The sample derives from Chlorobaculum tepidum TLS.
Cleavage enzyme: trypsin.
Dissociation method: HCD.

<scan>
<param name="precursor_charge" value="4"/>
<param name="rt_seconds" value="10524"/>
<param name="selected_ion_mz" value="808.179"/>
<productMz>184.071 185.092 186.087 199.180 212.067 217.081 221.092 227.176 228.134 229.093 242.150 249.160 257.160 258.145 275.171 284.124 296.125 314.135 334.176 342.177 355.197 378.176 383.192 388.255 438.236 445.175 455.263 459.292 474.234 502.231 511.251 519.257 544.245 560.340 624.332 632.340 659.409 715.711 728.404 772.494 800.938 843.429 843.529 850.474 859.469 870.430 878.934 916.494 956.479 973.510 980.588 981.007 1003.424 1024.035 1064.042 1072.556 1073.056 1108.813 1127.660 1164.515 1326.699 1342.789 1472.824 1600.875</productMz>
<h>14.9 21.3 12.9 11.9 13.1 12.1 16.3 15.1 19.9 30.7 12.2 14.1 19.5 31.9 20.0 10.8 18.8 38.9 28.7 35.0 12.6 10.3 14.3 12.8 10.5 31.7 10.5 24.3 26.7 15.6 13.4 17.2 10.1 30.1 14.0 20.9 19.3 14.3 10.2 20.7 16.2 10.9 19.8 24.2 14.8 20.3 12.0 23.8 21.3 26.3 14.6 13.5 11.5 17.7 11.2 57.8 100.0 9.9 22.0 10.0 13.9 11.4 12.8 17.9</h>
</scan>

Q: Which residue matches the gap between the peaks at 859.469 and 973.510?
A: Gap of 114.041 observed, consistent with residue mass 114.043 for asparagine (N).

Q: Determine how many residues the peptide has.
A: The peptide has 29 residues.

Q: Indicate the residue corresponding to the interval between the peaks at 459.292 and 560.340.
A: The match is threonine (T): gap 101.048, residue mass 101.048.

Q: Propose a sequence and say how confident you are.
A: IGQGYLINNLPSEMVEESKFHALVTALQK
Confidence: 0.99

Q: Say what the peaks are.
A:
  1073.056 y19(2+)+i
  1072.556 y19(2+)
  314.135 internal PSE
  342.177 internal INN
  258.145 y2-NH3
  445.175 internal PSEM
  229.093 internal NN
  560.340 y5
  334.176 internal GYL
  973.510 b9
  459.292 y4
  850.474 y15(2+)
  1127.660 y10
  956.479 b9-NH3
  185.092 internal PS
  632.340 b6
  772.494 y7
  275.171 y2
  228.134 internal IN
  843.529 y8
  257.160 y2-H2O
  659.409 y6
  296.125 internal PSE-H2O
  1600.875 y14
  1024.035 y18(2+)
  519.257 b5
  221.092 internal GY
  800.938 y14(2+)
  502.231 b5-NH3
  227.176 internal LI
  859.469 b8
  980.588 y9
  186.087 internal GQ
  388.255 y3
  242.150 internal LQ
  217.081 internal SE
  199.180 internal LI-CO
  1342.789 y12
  1064.042 y19-NH3(2+)
  455.263 internal LINN
  728.404 b7-NH3
  544.245 internal PSEMV

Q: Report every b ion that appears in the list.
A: b5, b6, b8 and b9.

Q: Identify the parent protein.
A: Bacteriochlorophyll synthase, 23 kDa subunit (bchJ, H2VFJ8), residues 36 to 64.